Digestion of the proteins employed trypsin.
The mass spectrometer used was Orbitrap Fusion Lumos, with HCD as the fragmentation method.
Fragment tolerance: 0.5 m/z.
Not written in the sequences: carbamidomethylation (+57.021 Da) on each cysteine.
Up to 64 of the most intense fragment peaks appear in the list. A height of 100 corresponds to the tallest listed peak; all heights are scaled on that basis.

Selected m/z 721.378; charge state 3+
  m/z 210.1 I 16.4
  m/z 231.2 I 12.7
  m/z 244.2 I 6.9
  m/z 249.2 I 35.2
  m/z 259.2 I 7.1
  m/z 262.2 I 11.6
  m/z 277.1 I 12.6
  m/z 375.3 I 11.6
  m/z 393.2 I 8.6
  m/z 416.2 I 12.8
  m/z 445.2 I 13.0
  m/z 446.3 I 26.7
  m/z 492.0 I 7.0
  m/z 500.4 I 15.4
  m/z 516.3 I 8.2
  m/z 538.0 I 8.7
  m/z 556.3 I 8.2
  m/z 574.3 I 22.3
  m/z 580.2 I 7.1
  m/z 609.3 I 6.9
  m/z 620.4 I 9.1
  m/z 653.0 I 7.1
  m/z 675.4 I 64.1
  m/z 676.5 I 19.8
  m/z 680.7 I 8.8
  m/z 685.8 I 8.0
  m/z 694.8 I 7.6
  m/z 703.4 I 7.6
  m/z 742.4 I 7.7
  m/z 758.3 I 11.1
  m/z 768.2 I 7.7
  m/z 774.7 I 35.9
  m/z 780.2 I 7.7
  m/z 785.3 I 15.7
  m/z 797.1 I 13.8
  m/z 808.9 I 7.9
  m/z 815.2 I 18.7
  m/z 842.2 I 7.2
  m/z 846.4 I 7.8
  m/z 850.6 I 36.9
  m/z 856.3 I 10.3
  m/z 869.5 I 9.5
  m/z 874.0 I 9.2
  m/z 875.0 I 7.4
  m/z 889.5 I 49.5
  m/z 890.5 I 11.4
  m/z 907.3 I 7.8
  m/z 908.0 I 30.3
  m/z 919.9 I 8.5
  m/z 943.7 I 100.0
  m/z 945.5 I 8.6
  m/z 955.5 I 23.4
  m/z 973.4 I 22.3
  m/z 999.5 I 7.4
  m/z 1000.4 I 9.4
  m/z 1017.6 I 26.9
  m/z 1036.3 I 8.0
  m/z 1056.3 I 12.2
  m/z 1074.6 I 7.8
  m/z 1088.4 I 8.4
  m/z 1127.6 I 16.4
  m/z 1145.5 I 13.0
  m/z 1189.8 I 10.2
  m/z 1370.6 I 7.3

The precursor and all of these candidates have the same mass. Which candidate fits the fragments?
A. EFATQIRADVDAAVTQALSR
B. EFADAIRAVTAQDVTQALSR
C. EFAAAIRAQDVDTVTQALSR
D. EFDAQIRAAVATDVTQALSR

B, which is EFADAIRAVTAQDVTQALSR.

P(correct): 99%
Peak identities:
943.7	y18(2+)
675.4	y6
889.5	y8
850.6	y16(2+)
249.2	a2
908.0	y17(2+)
446.3	y4
955.5	b9-H2O
973.4	b9
574.3	y5
676.5	y6 13C
815.2	y15(2+)
1127.6	b11-H2O
785.3	b7-H2O
1145.5	b11
445.2	b4-H2O or y8(2+)
277.1	b2
262.2	y2
375.3	y3
890.5	y8 13C
758.3	y14(2+)
1000.4	y9-NH3
680.7	y13(2+)
538.0	b10(2+)
945.5	a9
556.3	y5-H2O
516.3	b5-H2O
685.8	b13-H2O(2+)
1074.6	b10
846.4	a8
694.8	b13(2+)
999.5	y9-H2O
1370.6	b13-H2O
259.2	b2-H2O
244.2	y2-H2O